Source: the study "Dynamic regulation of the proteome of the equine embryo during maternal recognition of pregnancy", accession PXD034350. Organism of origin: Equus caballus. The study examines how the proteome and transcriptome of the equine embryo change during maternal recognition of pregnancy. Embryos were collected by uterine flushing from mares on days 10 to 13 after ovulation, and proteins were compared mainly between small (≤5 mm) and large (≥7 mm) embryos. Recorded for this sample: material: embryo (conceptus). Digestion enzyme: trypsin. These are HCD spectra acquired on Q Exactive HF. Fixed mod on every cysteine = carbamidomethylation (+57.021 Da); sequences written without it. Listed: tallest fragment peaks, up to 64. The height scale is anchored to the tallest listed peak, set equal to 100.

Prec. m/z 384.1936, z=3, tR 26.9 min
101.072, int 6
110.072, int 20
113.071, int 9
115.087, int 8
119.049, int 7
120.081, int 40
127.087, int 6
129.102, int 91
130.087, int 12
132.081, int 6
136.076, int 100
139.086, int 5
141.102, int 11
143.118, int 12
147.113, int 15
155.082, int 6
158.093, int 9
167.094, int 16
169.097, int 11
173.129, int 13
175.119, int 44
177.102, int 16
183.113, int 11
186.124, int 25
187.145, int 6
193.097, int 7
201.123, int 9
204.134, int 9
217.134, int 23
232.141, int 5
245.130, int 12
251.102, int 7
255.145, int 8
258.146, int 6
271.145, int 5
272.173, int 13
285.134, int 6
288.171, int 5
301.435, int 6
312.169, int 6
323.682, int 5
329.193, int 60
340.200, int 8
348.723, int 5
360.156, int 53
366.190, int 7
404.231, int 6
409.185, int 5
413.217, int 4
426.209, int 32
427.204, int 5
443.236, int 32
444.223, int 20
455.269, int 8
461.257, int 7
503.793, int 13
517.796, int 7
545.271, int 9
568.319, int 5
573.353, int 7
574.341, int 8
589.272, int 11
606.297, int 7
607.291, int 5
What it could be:
#1 GKPFDYNGPR	confident
Chemical formula: C52H75N15O15
Theoretical neutral mass: 1149.5567 Da
Error: +2.0 ppm
Intensity explained: 53%
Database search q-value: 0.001
From protein: Protein disulfide-isomerase (PDIA4, F6WGL8)
Observed mass: 1149.559 Da
Stretches of unproven order: G1-K2, P3-D5
Annotated peaks: 120.08 (imm F), 127.09 (int. GP-28), 136.08 (imm Y), 155.08 (int. GP), 158.09 (y1-17), 169.10 (b2-17), 175.12 (y1), 186.12 (b2), 217.13 (int. PF-28), 245.13 (int. PF), 255.15 (y2-17), 272.17 (y2), 312.17 (y3-17), 329.19 (y3), 360.16 (int. PFD), 413.22 (b4-17), 426.21 (y4-17), 443.24 (y4), 545.27 (b5), 589.27 (y5-17), 606.30 (y5)